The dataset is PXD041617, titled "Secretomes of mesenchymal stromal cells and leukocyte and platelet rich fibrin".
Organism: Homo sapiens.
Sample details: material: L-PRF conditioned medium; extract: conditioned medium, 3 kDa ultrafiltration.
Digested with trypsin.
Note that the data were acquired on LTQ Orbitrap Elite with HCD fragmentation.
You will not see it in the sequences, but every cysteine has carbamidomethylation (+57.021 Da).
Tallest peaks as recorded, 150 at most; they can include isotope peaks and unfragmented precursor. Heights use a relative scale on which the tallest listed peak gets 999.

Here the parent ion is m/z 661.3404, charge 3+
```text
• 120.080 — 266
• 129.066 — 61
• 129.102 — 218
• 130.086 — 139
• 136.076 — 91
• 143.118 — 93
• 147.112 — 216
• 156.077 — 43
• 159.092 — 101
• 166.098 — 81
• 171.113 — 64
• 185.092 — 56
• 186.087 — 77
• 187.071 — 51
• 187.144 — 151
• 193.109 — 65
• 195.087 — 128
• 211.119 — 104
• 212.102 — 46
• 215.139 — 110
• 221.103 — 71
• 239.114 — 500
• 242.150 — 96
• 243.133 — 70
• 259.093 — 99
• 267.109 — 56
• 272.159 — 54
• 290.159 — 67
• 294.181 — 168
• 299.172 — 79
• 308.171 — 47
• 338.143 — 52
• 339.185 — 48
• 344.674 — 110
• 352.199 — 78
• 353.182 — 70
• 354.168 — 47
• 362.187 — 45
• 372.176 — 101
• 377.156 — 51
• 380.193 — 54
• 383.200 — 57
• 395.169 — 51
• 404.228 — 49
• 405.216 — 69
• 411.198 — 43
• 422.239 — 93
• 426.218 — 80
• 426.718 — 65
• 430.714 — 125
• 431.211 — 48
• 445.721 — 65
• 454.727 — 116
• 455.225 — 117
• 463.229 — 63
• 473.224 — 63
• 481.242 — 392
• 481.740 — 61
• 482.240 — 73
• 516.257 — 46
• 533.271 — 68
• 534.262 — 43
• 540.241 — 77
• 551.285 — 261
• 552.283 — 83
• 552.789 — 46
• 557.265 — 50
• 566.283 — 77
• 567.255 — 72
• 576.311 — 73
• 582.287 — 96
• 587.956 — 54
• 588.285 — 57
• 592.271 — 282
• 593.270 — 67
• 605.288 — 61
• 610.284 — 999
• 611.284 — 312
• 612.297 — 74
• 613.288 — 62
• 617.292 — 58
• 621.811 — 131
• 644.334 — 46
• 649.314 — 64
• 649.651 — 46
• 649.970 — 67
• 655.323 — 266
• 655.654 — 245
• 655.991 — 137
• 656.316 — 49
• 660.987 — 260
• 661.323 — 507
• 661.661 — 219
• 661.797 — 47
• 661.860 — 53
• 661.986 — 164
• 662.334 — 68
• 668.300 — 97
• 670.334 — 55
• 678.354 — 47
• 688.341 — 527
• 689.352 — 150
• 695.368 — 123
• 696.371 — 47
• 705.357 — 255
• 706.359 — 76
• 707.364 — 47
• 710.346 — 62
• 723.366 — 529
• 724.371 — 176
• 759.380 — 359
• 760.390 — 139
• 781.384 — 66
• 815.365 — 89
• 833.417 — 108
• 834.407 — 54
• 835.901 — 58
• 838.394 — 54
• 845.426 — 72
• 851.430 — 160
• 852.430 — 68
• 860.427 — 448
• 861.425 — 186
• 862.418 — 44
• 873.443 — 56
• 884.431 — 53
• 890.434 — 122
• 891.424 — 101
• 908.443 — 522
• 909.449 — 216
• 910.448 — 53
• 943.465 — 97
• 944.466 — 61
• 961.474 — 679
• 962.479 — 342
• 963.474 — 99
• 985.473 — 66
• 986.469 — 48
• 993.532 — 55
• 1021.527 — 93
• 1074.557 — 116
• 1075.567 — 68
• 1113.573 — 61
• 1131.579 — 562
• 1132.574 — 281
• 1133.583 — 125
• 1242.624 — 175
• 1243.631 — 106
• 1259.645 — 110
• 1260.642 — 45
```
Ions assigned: 147.112 y1 | 294.181 y2 | 422.239 y3 | 551.285 y4 | 688.341 y5 | 344.674 y5^2+ | 759.380 y6 | 380.193 y6^2+ | 860.427 y7 | 430.714 y7^2+ | 961.474 y8 | 1074.557 y9 | 1131.579 y10 | 1259.645 y11 | 239.114 b2 | 352.199 b3 | 481.242 b4 | 610.284 b5 | 723.366 b6 | 362.187 b6^2+ | 851.430 b7 | 426.218 b7^2+ | 908.443 b8 | 454.727 b8^2+ | 1021.527 b9 | 129.102 y1-18 | 130.086 y1-17 | 404.228 y3-18 | 405.216 y3-17 | 533.271 y4-18 | 534.262 y4-17 | 670.334 y5-18 | 943.465 y8-18 | 1113.573 y10-18 | 1242.624 y11-17 | 621.811 y11-17^2+ | 678.354 y12-17^2+ | 221.103 b2-18 | 463.229 b4-18 | 592.271 b5-18 | 705.357 b6-18 | 353.182 b6-18^2+ | 833.417 b7-18 | 834.407 b7-17 | 890.434 b8-18 | 891.424 b8-17 | 445.721 b8-18^2+ | 835.901 b15-18^2+ | 211.119 a2 | 582.287 a5 | 695.368 a6 | 993.532 a9 | 143.118 int. GL-28 | 171.113 int. GL | 186.087 int. QG | 187.144 int. TI-28 | 215.139 int. TI | 242.150 int. IQ | 243.133 int. IE | 259.093 int. EE | 267.109 int. HE | 272.159 int. GLT | 299.172 int. IQG | 338.143 int. AHE | 354.168 int. IEE-18 | 372.176 int. IEE | 377.156 int. HEQ-18 | 395.169 int. HEQ | 411.198 int. TTAH | 473.224 int. TIEE | 120.080 immonium F | 426.718 b7^2+ 13C | 431.211 y7^2+ 13C | 455.225 b8^2+ 13C | 482.240 b4 13C | 593.270 b5-18 13C | 611.284 b5 13C | 696.371 a6 13C | 706.359 b6-18 13C | 707.364 b6-18 13C2 | 724.371 b6 13C | 760.390 y6 13C | 852.430 b7 13C | 861.425 y7 13C | 909.449 b8 13C | 910.448 b8 13C2 | 944.466 y8-18 13C | 962.479 y8 13C | 963.474 y8 13C2 | 1075.567 y9 13C | 1132.574 y10 13C | 1133.583 y10 13C2 | 1243.631 y11-17 13C | 1260.642 y11 13C
Peptide: HTIEEIQGLTTAHEQFK
Estimated confidence: 99%
Modifications: none
Theoretical neutral mass: 1980.9905 Da
Precursor mass error: +4.5 ppm
Intensity explained: 74%
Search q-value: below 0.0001
Precursor neutral mass: 1980.999 Da
Cleavage: one end was not made by the enzyme
Stretches of unproven order: H1-T2